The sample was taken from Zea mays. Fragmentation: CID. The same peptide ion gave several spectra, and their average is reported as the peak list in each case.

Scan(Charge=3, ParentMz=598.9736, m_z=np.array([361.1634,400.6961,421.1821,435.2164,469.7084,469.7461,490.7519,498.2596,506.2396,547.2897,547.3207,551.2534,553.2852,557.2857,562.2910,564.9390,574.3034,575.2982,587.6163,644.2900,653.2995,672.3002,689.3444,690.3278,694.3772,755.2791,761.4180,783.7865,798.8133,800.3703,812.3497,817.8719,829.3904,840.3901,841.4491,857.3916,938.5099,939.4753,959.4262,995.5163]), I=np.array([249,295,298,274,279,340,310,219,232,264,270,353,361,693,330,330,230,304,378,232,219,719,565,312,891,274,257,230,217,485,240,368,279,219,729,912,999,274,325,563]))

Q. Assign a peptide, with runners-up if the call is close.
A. KLDEADQGPFFGFVPK
ID confidence: 99%

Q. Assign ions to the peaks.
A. y5 547.32 | y6 694.38 | y7 841.45 | y8 938.51 | y8^2 469.75 | y9 995.52 | y9^2 498.26 | y10^2 562.29 | b5 557.29 | b6 672.30 | b7 800.37 | b7^2 400.70 | b8 857.39 | b10^2 551.25 | b12^2 653.30 | b12-H2O^2 644.29 | a8 829.39

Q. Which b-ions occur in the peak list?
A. b5, b6, b7, b8, b10 and b12.

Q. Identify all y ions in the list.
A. y5, y6, y7, y8, y9 and y10.